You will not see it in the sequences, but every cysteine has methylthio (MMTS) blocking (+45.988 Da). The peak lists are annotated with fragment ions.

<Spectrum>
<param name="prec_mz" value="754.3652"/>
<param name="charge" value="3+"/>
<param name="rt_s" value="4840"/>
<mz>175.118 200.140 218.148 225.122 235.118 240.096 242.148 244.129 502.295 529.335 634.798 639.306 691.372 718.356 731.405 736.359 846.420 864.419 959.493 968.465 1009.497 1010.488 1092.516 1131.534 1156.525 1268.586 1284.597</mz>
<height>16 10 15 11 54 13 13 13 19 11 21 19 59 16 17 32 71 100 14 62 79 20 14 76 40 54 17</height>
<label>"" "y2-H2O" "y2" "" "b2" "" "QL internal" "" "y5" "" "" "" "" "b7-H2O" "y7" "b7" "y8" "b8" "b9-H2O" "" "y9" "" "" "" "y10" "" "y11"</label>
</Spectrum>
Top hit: HPTVATEQLQM[Oxidation]YDTQGNLAK [0.99]
Backbone bonds with an ion: 10 of 19
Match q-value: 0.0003
From protein: 5'-3' exoribonuclease 2 (RAT1, Q02792)
Organism: Saccharomyces cerevisiae

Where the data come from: The biological material was derived from Saccharomyces cerevisiae. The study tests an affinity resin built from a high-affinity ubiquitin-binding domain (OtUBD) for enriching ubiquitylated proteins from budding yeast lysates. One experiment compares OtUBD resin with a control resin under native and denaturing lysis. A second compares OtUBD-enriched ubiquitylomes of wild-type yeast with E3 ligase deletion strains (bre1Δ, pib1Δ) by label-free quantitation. Sample conditions: material: whole cell lysate, affinity pulldown eluate; medium: YPD; time: mid-exponential phase. Protein digestion was performed with trypsin. Spectra from Q Exactive.